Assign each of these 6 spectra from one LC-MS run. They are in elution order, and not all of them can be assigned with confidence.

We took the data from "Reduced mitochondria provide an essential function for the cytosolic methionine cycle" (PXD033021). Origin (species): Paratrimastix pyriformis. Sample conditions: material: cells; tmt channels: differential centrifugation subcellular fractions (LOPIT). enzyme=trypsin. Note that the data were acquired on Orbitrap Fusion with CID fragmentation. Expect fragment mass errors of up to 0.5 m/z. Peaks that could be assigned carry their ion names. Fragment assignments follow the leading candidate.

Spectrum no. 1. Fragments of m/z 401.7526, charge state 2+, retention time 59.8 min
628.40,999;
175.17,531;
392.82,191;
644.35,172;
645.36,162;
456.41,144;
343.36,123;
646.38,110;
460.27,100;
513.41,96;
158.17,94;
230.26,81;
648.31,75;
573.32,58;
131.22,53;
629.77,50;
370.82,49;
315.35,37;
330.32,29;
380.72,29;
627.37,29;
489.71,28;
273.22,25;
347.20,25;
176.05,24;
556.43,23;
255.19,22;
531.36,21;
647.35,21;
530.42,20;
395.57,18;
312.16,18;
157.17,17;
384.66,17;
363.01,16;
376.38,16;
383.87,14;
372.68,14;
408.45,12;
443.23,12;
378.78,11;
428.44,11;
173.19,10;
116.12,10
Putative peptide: not identified
Measured neutral mass: 801.491 Da

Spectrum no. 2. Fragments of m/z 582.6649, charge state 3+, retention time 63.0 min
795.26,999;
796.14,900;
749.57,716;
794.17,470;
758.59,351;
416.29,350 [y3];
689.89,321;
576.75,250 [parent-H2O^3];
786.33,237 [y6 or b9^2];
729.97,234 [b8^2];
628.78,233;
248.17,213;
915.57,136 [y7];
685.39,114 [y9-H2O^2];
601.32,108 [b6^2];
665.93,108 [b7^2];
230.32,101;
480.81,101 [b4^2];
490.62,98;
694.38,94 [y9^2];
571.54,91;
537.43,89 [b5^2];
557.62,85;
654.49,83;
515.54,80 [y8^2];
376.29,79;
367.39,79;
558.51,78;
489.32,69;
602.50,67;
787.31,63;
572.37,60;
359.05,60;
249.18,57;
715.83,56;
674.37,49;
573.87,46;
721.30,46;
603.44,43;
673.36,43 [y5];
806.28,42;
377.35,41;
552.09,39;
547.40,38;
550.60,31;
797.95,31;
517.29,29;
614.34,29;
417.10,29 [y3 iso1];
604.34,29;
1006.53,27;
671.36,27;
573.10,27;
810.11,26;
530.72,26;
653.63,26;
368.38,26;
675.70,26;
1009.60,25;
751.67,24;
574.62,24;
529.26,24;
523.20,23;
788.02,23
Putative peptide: (+229.16)-EK(+229.16)DELQEQIR
How sure: 0.95
Intensity explained: 24%
Cleavages seen: 8 of 9
Species: Paratrimastix pyriformis
Measured neutral mass: 1744.973 Da

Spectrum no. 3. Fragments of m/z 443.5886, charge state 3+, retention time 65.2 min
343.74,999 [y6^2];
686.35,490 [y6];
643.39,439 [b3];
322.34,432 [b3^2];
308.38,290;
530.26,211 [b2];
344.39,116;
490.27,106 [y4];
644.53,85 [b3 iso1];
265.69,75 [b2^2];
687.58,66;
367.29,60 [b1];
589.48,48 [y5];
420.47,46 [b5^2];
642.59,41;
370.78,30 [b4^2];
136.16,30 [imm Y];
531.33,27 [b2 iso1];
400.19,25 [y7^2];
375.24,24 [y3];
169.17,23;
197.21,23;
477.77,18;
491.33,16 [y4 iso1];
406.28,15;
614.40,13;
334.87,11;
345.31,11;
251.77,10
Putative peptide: (+229.16)-HYLPVDTVR
How sure: 0.95
Intensity explained: 83%
Cleavages seen: 6 of 8
Species: Paratrimastix pyriformis
Measured neutral mass: 1327.744 Da

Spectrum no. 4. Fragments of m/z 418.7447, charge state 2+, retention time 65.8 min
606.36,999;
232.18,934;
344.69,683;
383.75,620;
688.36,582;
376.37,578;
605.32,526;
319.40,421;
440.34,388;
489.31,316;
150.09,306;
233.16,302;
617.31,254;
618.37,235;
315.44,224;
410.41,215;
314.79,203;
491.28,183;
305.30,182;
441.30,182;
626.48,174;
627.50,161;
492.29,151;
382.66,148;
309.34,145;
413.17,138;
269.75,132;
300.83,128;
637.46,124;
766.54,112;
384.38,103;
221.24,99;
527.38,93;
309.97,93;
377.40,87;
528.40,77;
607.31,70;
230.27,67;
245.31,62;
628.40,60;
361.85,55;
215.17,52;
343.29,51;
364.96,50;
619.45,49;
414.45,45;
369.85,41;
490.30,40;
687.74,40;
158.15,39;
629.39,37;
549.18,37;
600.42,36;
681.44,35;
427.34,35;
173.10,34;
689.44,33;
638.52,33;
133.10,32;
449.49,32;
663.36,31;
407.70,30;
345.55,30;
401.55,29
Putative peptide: unknown
Measured neutral mass: 835.475 Da

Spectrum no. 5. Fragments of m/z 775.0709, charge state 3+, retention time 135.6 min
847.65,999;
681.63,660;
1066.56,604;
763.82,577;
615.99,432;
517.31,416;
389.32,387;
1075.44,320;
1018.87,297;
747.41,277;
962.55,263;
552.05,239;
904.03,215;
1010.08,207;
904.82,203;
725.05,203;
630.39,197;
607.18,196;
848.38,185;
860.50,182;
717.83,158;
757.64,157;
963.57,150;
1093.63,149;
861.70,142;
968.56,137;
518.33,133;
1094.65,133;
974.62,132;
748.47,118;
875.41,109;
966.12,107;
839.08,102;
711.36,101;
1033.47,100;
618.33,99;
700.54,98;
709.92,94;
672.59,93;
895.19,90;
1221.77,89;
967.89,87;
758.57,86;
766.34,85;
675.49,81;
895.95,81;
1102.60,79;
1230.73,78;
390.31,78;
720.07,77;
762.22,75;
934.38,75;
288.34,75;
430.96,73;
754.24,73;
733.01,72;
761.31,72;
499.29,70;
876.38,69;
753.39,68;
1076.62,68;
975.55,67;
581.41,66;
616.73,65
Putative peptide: unknown
Measured neutral mass: 2322.191 Da

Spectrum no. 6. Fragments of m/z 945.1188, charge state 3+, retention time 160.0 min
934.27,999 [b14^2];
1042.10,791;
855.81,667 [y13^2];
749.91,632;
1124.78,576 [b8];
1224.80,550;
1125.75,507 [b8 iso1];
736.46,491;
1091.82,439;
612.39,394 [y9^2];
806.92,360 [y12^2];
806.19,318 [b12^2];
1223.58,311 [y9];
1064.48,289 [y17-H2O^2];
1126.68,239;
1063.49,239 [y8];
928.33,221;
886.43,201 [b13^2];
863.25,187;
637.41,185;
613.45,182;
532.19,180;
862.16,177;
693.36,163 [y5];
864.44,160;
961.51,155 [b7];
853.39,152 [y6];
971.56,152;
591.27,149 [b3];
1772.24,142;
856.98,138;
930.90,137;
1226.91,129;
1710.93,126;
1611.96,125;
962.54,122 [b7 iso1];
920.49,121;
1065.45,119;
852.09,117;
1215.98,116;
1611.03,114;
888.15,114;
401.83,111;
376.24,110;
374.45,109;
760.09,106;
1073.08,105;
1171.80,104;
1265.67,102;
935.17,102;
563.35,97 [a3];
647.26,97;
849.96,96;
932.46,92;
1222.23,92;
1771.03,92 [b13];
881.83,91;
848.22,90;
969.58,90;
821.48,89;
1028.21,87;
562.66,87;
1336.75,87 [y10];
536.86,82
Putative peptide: (+229.16)-FVDPSSVYPEFIC(+57.02)PIC(+57.02)QC(+57.02)VMR
How sure: 0.99
Intensity explained: 43%
Cleavages seen: 10 of 20
Species: Paratrimastix pyriformis
Measured neutral mass: 2832.335 Da